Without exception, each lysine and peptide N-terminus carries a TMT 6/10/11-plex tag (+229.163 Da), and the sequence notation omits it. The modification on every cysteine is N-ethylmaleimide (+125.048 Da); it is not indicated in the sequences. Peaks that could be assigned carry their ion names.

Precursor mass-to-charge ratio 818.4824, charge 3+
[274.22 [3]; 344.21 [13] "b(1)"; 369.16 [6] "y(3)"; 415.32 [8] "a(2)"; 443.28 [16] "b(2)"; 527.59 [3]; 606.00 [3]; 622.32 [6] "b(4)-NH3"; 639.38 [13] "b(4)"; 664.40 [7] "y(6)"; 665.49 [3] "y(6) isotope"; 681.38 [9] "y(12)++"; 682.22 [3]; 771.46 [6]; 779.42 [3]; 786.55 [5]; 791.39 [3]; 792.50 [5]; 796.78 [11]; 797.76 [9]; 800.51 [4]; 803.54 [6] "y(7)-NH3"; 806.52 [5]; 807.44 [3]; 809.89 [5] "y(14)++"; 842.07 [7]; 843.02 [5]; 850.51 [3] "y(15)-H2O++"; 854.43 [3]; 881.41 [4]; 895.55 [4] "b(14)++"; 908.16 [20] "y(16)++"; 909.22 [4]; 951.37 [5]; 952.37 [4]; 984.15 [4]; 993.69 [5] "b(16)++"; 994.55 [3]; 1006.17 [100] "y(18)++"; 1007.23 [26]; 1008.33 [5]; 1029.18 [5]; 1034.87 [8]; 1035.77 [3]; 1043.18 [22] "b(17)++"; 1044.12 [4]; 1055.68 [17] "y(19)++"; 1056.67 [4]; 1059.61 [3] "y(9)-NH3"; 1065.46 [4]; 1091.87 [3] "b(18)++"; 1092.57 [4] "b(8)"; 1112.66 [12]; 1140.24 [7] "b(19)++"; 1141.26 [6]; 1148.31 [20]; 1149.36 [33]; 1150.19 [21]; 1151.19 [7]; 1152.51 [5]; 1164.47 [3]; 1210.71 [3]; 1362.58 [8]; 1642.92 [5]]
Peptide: NVPVPVQEATLQQRPVVPPR
Assignment confidence: 0.99
PTMs: only the fixed ones
Molecular formula: C107[13C]4H186N31[15N]O30
Monoisotopic mass: 2452.4117 Da
Precursor error: +5.6 ppm
Bonds covered: 10 of 19
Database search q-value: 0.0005
Source protein: SH3 and PX domain-containing protein 2B (Sh3pxd2b, A2AAY5)
Taxon: Mus musculus
Neutral mass: 2452.425 Da
Residues the ladder does not order: P3-V4, P5-V6, Q7-E8, A9-R14, P15-V16

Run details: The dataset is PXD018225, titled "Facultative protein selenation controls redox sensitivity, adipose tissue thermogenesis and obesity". The biological source of the sample is Mus musculus. Digest: trypsin. Mass spectrometer: LTQ Orbitrap Velos. Fragmentation method: CID. Expect fragment mass errors of up to 0.5 m/z.